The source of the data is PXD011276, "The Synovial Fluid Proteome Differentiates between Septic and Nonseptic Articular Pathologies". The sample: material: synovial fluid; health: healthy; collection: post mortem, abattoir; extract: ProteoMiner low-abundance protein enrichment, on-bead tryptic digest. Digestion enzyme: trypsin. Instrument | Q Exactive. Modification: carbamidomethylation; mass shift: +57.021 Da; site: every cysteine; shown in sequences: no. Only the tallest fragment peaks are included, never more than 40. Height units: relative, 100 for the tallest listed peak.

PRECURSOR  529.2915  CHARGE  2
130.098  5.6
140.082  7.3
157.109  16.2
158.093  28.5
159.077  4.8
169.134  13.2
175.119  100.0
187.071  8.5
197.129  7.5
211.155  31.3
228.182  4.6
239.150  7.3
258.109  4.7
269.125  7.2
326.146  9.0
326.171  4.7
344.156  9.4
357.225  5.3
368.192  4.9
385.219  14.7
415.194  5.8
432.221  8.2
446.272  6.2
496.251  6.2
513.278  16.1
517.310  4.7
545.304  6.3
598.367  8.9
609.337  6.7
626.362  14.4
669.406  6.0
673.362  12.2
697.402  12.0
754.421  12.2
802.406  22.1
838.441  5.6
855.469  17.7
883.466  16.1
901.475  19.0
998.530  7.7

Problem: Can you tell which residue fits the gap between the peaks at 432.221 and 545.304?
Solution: The peaks are 113.083 apart, matching leucine or isoleucine (L/I) with residue mass 113.084.

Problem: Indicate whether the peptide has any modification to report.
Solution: No, nothing to report.

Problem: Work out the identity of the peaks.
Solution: y1 175.119 | y4 432.221 | y5 545.304 | y6 673.362 | y7 802.406 | y8 901.475 | b3 385.219 | b4 513.278 | b5 626.362 | b6 697.402 | b7 754.421 | b8 883.466 | y1-H2O 157.109 | y1-NH3 158.093 | y3-NH3 344.156 | y4-NH3 415.194 | b2-NH3 239.150 | b3-NH3 368.192 | b4-NH3 496.251 | b5-NH3 609.337 | a2 228.182 | a3 357.225 | a5 598.367 | a6 669.406 | a8 855.469 | int GE-CO 159.077 | int GE 187.071 | int EQ 258.109

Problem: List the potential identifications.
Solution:
  RVEQLAGER - very high, 99%